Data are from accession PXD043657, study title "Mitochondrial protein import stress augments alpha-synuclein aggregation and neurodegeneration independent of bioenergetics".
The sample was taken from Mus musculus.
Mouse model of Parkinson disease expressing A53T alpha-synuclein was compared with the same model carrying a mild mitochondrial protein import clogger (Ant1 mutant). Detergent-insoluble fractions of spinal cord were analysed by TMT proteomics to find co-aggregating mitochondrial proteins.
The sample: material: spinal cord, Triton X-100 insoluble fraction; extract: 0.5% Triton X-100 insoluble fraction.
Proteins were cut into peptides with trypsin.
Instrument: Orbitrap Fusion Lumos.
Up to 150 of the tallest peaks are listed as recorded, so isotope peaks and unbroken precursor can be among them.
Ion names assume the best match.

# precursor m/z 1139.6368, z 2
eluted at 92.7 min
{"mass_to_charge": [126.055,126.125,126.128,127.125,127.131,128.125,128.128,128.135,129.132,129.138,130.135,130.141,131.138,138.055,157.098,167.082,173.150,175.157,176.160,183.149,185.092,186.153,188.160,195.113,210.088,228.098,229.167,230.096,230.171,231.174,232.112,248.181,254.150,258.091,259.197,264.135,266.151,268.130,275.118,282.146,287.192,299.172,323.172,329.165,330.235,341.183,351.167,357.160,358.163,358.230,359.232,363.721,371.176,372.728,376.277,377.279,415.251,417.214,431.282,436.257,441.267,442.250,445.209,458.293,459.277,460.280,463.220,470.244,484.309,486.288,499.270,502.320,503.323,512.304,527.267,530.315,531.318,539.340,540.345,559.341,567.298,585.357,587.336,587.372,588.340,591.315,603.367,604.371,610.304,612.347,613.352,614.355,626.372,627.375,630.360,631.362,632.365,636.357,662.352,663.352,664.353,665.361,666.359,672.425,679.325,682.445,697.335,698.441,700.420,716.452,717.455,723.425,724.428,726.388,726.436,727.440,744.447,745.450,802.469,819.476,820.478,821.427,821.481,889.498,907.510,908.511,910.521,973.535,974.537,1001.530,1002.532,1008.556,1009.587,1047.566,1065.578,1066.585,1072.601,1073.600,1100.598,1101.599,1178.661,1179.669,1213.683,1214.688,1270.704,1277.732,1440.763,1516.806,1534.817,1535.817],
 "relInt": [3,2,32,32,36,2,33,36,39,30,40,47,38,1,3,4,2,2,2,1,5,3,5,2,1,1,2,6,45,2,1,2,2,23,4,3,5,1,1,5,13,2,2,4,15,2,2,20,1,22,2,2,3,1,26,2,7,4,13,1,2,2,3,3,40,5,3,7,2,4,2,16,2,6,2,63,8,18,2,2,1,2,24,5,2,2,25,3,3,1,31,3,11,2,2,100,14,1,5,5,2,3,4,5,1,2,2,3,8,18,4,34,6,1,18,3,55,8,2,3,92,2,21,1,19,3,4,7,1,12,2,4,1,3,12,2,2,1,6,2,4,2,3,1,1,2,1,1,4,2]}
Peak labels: 376.277 y1 +K[+229.1629]; 539.340 y2 +Y; 626.372 y3 +S; 723.425 y4 +P; 820.478 y5 +P; 907.510 y6 +S; 1008.556 y7 +T; 1065.578 y8 +G; 1178.661 y9 +L; 1277.732 y10 +V; 1534.817 y12 +PC[+57.0215]; 287.192 b1 +[+229.1629]-G; 358.230 b2 +A; 459.277 b3 +T; 530.315 b4 +A; 631.362 b5 +T; 744.447 b6 +L; 1001.530 b8 +PC[+57.0215]; 1100.598 b9 +V; 1213.683 b10 +L; 1270.704 b11 +G; 802.469 y5-H2O; 889.498 y6-H2O; 1047.566 y8-H2O; 630.360 y10-H2O 2+; 1516.806 y12-H2O; 441.267 b3-H2O; 512.304 b4-H2O; 613.352 b5-H2O; 726.436 b6-H2O; 1440.763 b13-H2O; 259.197 a1; 330.235 a2; 431.282 a3; 502.320 a4; 603.367 a5; 716.452 a6; 973.535 a8; 1072.601 a9; 157.098 internal-SP-CO; 167.082 internal-SP-H2O; 185.092 internal-SP; 195.113 internal-PP; 230.096 internal-PC[+57.0215]-CO; 258.091 internal-PC[+57.0215]; 264.135 internal-SPP-H2O; 282.146 internal-SPP; 357.160 internal-PC[+57.0215]V; 371.176 internal-LPC[+57.0215]; 445.209 internal-PPSY; 470.244 internal-LPC[+57.0215]V; 527.267 internal-PC[+57.0215]VLG; 230.171 tag ion; 126.125 reporter; 126.128 reporter; 127.125 reporter; 127.131 reporter; 128.125 reporter; 128.128 reporter; 128.135 reporter; 129.132 reporter; 129.138 reporter; 130.135 reporter; 130.141 reporter; 131.138 reporter; 231.174 tag ion 13C; 358.163 internal-PC[+57.0215]V 13C; 359.232 b2 13C; 377.279 y1 13C; 460.280 b3 13C; 503.323 a4 13C; 531.318 b4 13C; 540.345 y2 13C; 604.371 a5 13C; 614.355 b5-H2O 13C; 627.375 y3 13C; 632.365 b5 13C; 717.455 a6 13C; 724.428 y4 13C; 727.440 b6-H2O 13C; 745.450 b6 13C; 821.481 y5 13C; 908.511 y6 13C; 974.537 a8 13C; 1002.532 b8 13C; 1066.585 y8 13C; 1073.600 a9 13C; 1101.599 b9 13C; 1179.669 y9 13C; 1214.688 b10 13C; 1535.817 y12 13C
Interpretation: [+229.1629]-GATATLPC[+57.0215]VLGTSPPSYK[+229.1629]
Reliability: very strong
Lower-ranked matches: -
Chemical formula: C96[13C]8H170N22[15N]2O30S | Bond coverage: 16 of 17 | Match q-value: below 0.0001 | Protein match: Hyaluronan and proteoglycan link protein 2 (Hapln2, Q9ESM3) | Taxon: Mus musculus | Measured neutral mass: 2277.259 Da